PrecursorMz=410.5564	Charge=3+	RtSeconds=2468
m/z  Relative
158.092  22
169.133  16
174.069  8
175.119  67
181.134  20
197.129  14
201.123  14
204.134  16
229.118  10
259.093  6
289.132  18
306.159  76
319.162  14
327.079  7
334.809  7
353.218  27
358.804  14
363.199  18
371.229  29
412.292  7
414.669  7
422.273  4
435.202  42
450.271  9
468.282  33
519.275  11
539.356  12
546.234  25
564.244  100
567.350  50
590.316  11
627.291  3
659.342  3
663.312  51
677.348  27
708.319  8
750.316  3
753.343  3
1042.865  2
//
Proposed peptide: KIEPVVEEMR
Probability correct: 99%
PTMs: none; Theoretical neutral mass: 1228.6486 Da; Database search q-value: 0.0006; Precursor neutral mass: 1228.647 Da; Peptide ends: one end was not made by the enzyme
Matched peaks:
- y1-NH3, 158.092
- internal PV-CO, 169.133
- y1, 175.119
- internal PV, 197.129
- internal VE-CO, 201.123
- internal VE, 229.118
- internal EE, 259.093
- y2-NH3, 289.132
- y2, 306.159
- b3-H2O, 353.218
- b3, 371.229
- y3, 435.202
- b4-H2O, 450.271
- b4, 468.282
- b9-H2O²⁺, 519.275
- a5, 539.356
- y4-H2O, 546.234
- y4, 564.244
- b5, 567.350
- y5, 663.312

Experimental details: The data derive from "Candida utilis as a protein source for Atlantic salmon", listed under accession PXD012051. The sample was obtained from Salmo salar. The sample: material: blood plasma. Enzyme used for proteolysis: trypsin. Data acquired on Q Exactive.